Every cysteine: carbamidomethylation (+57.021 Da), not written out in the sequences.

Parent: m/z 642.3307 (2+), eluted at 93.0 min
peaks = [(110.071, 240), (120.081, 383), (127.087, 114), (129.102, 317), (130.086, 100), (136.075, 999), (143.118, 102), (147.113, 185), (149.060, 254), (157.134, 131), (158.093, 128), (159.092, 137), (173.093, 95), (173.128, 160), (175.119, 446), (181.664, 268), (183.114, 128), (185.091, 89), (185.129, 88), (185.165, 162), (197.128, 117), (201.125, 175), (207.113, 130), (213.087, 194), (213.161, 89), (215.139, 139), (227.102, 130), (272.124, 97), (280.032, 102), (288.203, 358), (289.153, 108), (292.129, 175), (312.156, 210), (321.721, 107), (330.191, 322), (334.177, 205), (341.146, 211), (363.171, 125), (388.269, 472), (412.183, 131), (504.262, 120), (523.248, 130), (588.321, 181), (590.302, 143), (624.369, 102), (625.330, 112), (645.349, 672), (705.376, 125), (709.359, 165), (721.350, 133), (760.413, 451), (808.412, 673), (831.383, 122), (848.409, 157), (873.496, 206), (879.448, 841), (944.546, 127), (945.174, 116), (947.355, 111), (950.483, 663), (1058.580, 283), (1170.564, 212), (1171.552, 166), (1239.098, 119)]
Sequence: LGYAAYGWGLGR, probability 0.99
Modified residues: none
Calculated monoisotopic mass: 1282.6459 Da
Share of listed intensity explained: 38%
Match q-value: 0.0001
Source protein: Alpha/beta hydrolase (Rv1192, O05294)
Position in protein: 76-87
Neutral mass: 1282.647 Da
Residues whose order the peaks leave open: G2-Y3, W8-G11
Matched peaks: 136.075 imm. Y; 143.118 a2; 158.093 y1-NH3; 159.092 imm. W; 175.119 y1; 292.129 internal-GYA; 334.177 b3; 588.321 y5; 645.349 y6; 808.412 y7; 879.448 y8; 950.483 y9; 1170.564 y11

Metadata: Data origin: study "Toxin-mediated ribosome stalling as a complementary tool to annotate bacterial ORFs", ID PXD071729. Sample source (organism): Mycobacterium tuberculosis H37Rv. Protease: trypsin. MS/MS acquired on Orbitrap Eclipse.